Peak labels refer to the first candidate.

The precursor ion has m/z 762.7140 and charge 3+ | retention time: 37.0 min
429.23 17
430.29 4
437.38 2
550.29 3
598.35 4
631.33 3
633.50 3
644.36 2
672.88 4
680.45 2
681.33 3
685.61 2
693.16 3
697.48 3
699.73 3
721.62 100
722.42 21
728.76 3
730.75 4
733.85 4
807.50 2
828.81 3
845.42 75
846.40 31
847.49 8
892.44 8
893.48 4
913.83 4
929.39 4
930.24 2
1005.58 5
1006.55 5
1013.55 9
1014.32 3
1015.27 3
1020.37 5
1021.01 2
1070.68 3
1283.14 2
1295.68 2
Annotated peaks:
| m/z | ion |
|---|---|
| 429.23 | y4 |
| 631.33 | y6 +SD |
| 892.44 | y8 +FN |
| 1005.58 | y9 +I |
| 672.88 | y12++ +PGK[Carbamidomethyl] |
| 721.62 | y13++ +P |
| 845.42 | b8 |
| 929.39 | b17++ |
| 1006.55 | b19++ +GP |
| 1070.68 | b20++ +Q |
| 430.29 | y4 iso1 |
| 846.40 | b8 iso1 |
| 893.48 | y8 iso1 |
Sequence: SC[Carbamidomethyl]GGVLRDPPGK[Carbamidomethyl]IFNSDGPQK
Assignment confidence: more likely than not, 70%
Neutral mass: 2285.120 Da

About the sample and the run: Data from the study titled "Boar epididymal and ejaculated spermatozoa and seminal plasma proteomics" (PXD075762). This one is from Sus scrofa domesticus. Recorded for this sample: strain: Pietrain; material: ejaculated spermatozoa; health: mature fertile; fraction: gel band 18; extract: SDS extraction, SDS-PAGE in-gel tryptic digest. For digestion, trypsin was used. Note that the data were acquired on LTQ Orbitrap Velos with CID fragmentation. The fragment scans are low resolution (about ±0.5 m/z).